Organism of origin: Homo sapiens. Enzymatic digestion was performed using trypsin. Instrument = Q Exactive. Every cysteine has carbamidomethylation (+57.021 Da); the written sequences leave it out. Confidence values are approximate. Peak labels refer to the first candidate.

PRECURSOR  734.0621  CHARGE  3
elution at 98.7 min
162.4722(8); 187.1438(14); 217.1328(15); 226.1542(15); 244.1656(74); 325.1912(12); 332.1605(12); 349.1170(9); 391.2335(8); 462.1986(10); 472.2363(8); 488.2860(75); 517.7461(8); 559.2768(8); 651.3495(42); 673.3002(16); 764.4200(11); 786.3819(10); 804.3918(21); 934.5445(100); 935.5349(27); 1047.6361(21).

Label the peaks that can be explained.
y2-H2O 226.1542
y2 244.1656
b3 349.1170
y3 391.2335
b4 462.1986
y4 488.2860
y5 651.3495
b6-H2O 673.3002
b7-H2O 786.3819
b7 804.3918
y8 934.5445

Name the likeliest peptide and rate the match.
SNM(+15.99)IQTIFTTIGLLYPFPK
How sure: high

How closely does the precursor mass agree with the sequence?
A theoretical m/z of 734.0623 puts the error at -0.2 ppm.

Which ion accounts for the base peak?
m/z 934.5445: y8, the last 8 residues (GLLYPFPK), charge 1+.

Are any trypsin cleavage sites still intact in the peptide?
Count: 0.

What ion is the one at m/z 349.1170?
The peak at m/z 349.1170 comes from b3, that is, the first 3 residues (SNM), charge 1+.